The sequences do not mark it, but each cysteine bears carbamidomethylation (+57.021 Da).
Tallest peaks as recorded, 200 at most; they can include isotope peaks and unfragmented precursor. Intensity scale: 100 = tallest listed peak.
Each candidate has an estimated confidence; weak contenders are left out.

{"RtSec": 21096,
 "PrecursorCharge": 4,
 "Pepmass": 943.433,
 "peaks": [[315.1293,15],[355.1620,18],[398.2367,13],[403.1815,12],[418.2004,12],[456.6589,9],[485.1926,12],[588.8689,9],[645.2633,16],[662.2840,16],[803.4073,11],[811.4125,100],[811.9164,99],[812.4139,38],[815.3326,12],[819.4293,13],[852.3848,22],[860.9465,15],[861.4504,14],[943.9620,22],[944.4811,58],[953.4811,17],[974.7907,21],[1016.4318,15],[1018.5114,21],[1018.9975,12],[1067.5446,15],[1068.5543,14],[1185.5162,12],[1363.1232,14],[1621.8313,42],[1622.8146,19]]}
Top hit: SSEMNISTPTGNDGDMVENAVPEQFTTVWDDKKK, 0.60
Labelled peaks: 315.13 = int ENA | 355.16 = int PEQ | 645.26 = b6-NH3+ | 662.28 = b6+ | 811.41 = y13++ | 811.92 = y13++ 13C | 812.41 = y13++ 13C2 | 819.43 = y6+ | 860.95 = y14++ | 861.45 = y14++ 13C | 953.48 = y16++ | 1067.54 = y18++ | 1621.83 = y13+

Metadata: The analysed material came from Trichoplax sp. H2. Conditions of this sample: material: whole animals. Protease: trypsin. Fragmentation: HCD; instrument: Q Exactive.